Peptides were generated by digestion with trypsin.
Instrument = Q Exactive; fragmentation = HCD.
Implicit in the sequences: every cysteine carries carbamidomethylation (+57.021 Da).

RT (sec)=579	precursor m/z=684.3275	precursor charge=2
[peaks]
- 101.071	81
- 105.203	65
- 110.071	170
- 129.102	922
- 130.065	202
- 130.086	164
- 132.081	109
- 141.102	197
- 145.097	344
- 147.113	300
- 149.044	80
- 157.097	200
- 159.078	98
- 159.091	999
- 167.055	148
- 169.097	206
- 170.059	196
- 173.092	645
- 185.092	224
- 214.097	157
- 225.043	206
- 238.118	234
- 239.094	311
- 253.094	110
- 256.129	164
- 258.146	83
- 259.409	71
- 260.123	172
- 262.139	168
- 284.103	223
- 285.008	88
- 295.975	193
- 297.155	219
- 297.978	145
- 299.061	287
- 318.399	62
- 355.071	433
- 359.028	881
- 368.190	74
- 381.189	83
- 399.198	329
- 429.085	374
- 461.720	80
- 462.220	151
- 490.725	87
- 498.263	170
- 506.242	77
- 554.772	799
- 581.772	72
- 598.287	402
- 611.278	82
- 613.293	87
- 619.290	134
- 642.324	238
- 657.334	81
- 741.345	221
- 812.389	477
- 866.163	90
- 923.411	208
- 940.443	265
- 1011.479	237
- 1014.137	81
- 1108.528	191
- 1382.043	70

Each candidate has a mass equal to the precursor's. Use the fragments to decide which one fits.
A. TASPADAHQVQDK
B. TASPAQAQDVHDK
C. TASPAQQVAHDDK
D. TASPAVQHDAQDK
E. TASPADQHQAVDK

The answer is TASPAQAQDVHDK, option B.

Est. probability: 99%
Peak identities: 147.113 y1, 262.139 y2, 399.198 y3, 498.263 y4, 613.293 y5, 741.345 y6, 812.389 y7, 940.443 y8, 1011.479 y9, 506.242 y9^2+, 1108.528 y10, 554.772 y10^2+, 598.287 y11^2+, 173.092 b2, 260.123 b3, 611.278 b12^2+, 129.102 y1-H2O, 130.086 y1-NH3, 381.189 y3-H2O, 923.411 y8-NH3, 461.720 y8-H2O^2+, 462.220 y8-NH3^2+, 145.097 a2, 238.118 internal-ASP-H2O, 256.129 internal-ASP, 297.155 internal-PAQ, 368.190 internal-PAQA, 101.071 imm. Q, 110.071 imm. H